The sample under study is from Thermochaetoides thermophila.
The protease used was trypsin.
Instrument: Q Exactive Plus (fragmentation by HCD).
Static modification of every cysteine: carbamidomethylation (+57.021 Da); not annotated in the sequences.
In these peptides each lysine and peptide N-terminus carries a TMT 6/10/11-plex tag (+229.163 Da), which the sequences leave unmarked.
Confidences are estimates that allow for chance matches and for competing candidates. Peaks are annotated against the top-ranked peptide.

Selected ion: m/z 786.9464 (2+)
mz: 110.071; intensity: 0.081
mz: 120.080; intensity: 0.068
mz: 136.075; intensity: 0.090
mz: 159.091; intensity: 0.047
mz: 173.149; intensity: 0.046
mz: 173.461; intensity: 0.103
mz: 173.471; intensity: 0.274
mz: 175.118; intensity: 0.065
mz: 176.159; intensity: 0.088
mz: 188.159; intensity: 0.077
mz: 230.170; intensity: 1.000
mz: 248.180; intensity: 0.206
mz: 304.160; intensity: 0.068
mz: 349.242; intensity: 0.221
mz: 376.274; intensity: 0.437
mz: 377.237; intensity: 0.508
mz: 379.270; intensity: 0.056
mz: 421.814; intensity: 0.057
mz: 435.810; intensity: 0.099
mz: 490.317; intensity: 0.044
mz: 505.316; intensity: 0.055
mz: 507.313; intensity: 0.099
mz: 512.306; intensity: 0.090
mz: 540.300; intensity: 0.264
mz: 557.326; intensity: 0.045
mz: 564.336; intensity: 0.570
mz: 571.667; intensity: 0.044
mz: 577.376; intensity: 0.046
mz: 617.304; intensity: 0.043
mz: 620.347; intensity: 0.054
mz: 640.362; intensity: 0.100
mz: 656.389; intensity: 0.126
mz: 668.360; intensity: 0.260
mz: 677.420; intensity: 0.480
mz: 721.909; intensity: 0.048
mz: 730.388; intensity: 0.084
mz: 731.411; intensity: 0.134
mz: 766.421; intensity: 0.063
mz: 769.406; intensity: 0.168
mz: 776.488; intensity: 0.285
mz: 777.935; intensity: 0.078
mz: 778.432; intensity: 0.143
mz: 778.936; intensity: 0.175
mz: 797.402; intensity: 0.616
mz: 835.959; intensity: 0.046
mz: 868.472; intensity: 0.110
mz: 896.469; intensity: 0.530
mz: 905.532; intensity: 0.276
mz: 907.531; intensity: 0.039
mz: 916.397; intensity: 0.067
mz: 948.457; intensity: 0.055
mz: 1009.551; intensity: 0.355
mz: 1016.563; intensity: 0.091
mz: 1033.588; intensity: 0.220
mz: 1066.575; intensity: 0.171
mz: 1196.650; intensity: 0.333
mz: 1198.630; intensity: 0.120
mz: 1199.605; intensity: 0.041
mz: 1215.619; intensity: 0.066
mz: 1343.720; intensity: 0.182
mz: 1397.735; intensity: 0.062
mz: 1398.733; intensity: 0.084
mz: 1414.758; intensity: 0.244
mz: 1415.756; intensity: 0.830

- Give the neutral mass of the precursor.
  Mass (neutral) 1571.878 Da, computed as (m/z − 1.00728) × 2.

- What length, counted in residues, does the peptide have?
  Its length is 9 residues.

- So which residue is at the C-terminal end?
  It is lysine (K).

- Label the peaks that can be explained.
  376.274 -> y1 +K, 507.313 -> y2 +M, 564.336 -> y3 +G, 677.420 -> y4 +L, 776.488 -> y5 +V, 905.532 -> y6 +E, 1033.588 -> y7 +Q, 1196.650 -> y8 +Y, 377.237 -> b1 +F, 540.300 -> b2 +Y, 668.360 -> b3 +Q, 797.402 -> b4 +E, 896.469 -> b5 +V, 1009.551 -> b6 +L, 1066.575 -> b7 +G, 1016.563 -> y7-NH3, 349.242 -> a1, 512.306 -> a2, 640.362 -> a3, 769.406 -> a4, 868.472 -> a5, 777.935 -> precursor-H2O++, 778.432 -> precursor-NH3++, 120.080 -> immonium F, 136.075 -> immonium Y, 230.170 -> intact tag, 778.936 -> precursor-NH3++ M+1

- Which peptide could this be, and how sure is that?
  FYQEVLGMK (99%)

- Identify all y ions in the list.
  y1, y2, y3, y4, y5, y6, y7 and y8.

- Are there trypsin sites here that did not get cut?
  None were missed.

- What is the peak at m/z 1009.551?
  The peak at m/z 1009.551 belongs to b6, i.e. the first 6 residues (FYQEVL), charge 1+.